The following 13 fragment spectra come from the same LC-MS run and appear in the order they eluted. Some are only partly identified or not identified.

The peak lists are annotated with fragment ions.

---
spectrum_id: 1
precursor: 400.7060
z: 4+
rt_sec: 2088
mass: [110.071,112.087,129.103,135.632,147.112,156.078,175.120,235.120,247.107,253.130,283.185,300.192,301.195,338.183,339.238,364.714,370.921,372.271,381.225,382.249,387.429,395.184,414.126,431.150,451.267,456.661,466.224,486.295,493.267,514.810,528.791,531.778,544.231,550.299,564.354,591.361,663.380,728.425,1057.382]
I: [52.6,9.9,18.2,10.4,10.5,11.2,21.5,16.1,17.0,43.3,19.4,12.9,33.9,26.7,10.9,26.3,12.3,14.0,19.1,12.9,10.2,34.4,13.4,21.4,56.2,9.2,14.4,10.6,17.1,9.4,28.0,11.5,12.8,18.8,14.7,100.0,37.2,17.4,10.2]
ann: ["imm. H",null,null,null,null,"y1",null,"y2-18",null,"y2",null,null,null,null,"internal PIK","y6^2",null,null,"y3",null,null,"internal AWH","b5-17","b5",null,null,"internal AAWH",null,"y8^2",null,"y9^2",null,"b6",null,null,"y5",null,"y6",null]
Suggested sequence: GSGDNLAAWHPIKPH
Certainty: 99%
Other candidates: none found
Modifications: none
Precursor error: -0.3 ppm
Protein match: Neuronal pentraxin receptor (Nptxr, A6HSU2)
Protein positions: 386-400
Cleavage: one end was not made by the enzyme

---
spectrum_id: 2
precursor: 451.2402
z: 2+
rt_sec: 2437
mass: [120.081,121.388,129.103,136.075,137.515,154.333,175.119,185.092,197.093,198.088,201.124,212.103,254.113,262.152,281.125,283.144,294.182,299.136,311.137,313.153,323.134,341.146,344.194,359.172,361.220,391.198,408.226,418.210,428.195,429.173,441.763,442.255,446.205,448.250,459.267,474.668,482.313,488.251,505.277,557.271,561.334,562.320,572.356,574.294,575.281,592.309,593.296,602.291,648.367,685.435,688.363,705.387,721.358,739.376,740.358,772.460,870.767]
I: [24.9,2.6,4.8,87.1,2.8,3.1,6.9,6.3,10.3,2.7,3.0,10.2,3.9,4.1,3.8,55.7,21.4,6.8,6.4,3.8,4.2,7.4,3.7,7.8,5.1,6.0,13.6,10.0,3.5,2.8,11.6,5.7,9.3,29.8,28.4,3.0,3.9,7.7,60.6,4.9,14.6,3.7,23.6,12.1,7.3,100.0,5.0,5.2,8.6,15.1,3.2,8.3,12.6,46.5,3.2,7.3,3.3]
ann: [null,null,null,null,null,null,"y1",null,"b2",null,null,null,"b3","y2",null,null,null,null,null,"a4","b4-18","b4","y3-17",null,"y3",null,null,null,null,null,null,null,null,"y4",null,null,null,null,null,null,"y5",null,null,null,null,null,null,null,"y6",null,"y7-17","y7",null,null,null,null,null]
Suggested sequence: VN[Ammonia-loss]GSLSVSR
Certainty: 40%
Other candidates: none found

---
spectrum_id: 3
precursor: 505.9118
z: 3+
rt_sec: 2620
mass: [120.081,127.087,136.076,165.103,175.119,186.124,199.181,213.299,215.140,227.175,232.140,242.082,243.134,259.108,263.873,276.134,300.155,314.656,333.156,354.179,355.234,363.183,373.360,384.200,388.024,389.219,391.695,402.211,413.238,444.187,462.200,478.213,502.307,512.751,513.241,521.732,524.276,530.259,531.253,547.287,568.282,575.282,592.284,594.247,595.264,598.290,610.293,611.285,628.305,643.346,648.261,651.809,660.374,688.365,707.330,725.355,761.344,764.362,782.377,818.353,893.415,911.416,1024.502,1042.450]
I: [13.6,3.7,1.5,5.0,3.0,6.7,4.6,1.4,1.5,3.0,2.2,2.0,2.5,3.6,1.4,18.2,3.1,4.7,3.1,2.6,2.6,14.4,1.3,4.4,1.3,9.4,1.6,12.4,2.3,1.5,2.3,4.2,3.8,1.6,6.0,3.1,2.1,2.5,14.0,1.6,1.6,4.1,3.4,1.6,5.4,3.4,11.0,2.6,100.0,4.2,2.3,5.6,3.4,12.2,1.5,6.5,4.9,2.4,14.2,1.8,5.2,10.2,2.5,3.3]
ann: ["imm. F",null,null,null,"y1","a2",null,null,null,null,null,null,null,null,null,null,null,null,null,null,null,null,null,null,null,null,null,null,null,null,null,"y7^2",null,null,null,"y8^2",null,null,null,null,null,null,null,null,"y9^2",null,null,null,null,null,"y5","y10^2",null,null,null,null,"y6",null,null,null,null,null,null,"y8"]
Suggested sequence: NVLFSH[Carbamidomethyl]LDDNER
Certainty: 40%
Other candidates: none found

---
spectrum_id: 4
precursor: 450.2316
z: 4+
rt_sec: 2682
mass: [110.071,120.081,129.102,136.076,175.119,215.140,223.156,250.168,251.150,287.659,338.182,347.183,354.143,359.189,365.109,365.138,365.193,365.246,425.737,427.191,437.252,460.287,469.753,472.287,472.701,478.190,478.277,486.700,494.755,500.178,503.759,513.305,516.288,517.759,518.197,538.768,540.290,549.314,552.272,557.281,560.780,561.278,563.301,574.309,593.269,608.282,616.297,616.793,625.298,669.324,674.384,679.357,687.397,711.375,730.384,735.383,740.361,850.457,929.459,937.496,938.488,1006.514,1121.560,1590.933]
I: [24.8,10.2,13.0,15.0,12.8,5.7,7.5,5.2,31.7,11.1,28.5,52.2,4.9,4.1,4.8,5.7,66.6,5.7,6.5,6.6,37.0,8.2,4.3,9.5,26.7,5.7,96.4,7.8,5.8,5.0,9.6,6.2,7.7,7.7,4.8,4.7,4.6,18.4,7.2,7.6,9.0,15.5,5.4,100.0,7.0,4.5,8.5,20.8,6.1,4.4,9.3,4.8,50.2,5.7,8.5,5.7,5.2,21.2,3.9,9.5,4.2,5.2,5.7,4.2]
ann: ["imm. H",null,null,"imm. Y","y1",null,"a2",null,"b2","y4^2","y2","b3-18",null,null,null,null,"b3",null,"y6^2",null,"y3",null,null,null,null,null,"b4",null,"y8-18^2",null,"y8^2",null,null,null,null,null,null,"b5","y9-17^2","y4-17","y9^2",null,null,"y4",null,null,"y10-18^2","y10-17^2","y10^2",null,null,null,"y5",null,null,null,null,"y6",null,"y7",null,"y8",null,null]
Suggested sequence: HLNLAENS[Dehydrated]SYIHVYR
Certainty: 75%
Other candidates: HLNLAENSS[Dehydrated]YIHVYR (15%)
Protein match: Protein kinase C and casein kinase substrate in neurons protein 1 (Pacsin1, Q9Z0W5)
Protein positions: 252-266

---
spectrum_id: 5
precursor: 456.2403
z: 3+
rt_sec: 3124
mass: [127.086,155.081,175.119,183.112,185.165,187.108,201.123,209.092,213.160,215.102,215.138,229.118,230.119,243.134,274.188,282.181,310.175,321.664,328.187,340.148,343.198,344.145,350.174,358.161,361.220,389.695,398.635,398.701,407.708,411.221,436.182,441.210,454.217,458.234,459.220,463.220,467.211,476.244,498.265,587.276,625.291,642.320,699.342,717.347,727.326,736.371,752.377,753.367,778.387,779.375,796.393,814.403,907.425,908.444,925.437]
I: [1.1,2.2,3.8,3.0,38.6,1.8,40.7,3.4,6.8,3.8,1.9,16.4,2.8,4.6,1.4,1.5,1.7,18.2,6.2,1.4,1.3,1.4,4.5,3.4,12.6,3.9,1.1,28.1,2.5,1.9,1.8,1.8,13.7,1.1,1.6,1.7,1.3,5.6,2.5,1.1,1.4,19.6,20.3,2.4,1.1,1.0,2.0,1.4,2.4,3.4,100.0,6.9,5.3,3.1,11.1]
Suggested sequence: no reliable match

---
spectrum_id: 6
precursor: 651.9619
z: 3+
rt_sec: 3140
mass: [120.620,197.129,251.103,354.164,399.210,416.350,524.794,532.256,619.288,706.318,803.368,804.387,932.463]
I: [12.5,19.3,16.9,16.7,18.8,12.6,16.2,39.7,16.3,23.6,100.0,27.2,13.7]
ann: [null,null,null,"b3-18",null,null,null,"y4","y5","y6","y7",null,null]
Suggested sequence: EIEIDYTGTEPSSPC[Propionamide]NK
Certainty: 40%
Other candidates: none found

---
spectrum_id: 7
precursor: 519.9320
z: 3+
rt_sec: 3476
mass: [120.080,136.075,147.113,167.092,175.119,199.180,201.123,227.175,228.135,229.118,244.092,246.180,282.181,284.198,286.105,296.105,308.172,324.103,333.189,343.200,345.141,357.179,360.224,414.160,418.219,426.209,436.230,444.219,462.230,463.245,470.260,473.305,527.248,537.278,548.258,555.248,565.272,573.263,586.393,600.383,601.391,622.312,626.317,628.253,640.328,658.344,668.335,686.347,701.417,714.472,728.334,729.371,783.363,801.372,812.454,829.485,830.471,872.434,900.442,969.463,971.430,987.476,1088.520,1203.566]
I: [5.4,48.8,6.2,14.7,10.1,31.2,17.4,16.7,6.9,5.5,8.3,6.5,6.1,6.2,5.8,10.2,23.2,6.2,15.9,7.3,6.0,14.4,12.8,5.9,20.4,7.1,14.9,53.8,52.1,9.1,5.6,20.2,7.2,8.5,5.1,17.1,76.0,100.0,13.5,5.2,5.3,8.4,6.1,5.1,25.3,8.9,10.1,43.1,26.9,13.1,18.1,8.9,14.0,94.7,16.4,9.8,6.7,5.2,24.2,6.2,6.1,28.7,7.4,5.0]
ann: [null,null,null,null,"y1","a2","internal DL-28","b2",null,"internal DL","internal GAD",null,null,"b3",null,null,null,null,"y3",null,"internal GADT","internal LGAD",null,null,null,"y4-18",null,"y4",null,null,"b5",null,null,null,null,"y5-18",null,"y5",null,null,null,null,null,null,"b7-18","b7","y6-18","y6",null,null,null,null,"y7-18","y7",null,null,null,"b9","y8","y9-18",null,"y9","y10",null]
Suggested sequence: ILGADTSVDLEE[Dehydrated]TGR
Certainty: 55%
Other candidates: ILGADTSVDLE[Dehydrated]ETGR (30%)

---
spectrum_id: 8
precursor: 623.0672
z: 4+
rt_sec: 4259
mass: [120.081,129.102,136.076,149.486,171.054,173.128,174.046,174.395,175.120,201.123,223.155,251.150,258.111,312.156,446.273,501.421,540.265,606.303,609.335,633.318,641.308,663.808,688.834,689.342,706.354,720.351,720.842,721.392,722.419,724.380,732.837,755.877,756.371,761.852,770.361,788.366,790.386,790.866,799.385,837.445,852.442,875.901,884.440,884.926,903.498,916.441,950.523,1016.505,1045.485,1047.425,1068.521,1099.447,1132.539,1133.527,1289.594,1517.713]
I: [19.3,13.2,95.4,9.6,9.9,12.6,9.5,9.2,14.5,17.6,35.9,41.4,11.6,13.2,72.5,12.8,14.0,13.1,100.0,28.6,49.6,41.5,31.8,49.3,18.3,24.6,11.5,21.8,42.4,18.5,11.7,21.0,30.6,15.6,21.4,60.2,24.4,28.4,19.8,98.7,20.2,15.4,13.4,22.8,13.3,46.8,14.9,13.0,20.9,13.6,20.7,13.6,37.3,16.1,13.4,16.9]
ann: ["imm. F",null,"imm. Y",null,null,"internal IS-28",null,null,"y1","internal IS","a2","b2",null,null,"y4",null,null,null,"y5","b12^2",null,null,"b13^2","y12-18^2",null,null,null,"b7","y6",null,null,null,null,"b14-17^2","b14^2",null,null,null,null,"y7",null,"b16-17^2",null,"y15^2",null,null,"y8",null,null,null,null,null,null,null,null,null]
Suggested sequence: HISPSAKPFENGQ[Ammonia-loss]YLDIYGITR
Certainty: 35%
Other candidates: HISPSAKPFEN[Ammonia-loss]GQYLDIYGITR (5%)

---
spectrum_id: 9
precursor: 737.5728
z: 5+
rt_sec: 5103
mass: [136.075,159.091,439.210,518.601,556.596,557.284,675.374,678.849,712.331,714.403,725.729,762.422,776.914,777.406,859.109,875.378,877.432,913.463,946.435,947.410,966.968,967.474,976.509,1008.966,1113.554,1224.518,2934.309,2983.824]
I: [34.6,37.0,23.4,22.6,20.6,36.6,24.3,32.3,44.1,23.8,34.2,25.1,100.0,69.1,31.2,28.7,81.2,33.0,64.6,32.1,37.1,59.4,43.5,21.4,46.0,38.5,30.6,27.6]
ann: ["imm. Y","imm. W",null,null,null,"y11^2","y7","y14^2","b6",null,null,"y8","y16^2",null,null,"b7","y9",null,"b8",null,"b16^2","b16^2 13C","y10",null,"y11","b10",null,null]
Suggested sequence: KGYTFDYAYDWVGRPIPTPVGSVHVDSGASAITR via the M+1 peak
Certainty: 90%
Other candidates: none found
Modifications: none
Protein match: Casein kinase I isoform gamma-1 (Csnk1g1, Q62761)
Protein positions: 318-351

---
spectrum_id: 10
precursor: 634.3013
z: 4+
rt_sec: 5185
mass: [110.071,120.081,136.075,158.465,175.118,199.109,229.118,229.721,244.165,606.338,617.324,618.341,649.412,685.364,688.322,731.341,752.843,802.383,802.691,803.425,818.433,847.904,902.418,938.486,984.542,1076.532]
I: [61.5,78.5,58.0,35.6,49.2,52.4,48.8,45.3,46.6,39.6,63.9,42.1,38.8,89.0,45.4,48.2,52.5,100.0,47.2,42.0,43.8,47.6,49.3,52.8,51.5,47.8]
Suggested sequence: none found

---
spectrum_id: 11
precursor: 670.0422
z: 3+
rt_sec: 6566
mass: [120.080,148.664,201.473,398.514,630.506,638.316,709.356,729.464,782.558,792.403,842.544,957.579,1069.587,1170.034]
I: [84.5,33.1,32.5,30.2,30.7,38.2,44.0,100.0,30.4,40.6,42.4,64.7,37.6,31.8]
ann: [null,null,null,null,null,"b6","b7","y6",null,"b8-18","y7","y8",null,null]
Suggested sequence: PSPVEQATLQDLSQLIIR
Certainty: 90%
Other candidates: none found
Modifications: none
Precursor error: +2.3 ppm

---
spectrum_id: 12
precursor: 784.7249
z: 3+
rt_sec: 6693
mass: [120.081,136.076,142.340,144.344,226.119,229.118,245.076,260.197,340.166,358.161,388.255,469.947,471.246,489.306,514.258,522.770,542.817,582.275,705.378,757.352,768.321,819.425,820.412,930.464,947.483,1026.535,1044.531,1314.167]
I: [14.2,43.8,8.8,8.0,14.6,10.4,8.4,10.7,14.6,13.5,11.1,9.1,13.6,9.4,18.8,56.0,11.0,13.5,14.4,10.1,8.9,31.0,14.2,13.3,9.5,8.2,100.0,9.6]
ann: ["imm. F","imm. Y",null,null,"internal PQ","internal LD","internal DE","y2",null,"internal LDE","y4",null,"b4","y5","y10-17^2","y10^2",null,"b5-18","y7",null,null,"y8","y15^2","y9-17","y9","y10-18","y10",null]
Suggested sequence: ELLDEILDFGYPQNSETGALK
Certainty: 90%
Other candidates: none found
Modifications: none
Precursor error: -0.2 ppm
Protein match: AP-2 complex subunit mu (Ap2m1, P84092)
Protein positions: 110-130
Cleavage: one end was not made by the enzyme

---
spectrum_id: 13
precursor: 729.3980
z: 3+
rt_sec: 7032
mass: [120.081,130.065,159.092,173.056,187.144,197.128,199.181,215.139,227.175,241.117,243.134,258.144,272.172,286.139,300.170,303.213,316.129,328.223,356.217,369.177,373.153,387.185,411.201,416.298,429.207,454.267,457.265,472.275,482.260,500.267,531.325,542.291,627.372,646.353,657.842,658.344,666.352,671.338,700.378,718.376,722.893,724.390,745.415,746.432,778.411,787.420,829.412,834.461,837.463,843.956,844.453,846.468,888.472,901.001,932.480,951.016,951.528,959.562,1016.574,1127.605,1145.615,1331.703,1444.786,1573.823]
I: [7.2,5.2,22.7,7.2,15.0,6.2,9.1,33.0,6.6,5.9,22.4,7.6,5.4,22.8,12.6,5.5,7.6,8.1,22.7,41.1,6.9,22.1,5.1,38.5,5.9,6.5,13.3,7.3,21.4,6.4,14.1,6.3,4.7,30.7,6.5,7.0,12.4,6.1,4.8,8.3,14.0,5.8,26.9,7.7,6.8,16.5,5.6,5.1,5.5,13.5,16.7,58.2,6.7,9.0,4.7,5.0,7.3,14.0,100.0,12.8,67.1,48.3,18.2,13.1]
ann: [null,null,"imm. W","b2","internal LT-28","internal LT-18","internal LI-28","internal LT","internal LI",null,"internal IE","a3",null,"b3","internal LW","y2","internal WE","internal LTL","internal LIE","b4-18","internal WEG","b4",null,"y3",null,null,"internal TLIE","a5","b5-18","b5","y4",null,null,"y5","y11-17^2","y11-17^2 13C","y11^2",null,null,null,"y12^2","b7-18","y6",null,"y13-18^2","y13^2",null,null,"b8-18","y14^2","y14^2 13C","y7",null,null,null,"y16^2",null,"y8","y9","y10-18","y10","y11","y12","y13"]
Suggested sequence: N[Deamidated]GLTLIELWEGLTVDDIRK
Certainty: 98%
Other candidates: none found
Modifications: deamidation on N1
Precursor error: +4.2 ppm
Protein match: Succinyl-CoA:3-ketoacid coenzyme A transferase 1, mitochondrial (Oxct1, B2GV06)
Protein positions: 482-500

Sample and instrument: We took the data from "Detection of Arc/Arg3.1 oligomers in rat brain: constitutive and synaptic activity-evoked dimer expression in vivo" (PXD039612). Sample origin: Rattus norvegicus. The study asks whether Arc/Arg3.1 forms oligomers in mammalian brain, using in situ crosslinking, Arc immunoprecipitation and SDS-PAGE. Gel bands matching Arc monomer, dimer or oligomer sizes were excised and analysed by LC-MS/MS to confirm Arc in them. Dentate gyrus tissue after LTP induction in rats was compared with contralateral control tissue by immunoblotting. Digestion protease: trypsin. Precursors were fragmented using HCD; instrument: Orbitrap Exploris 480.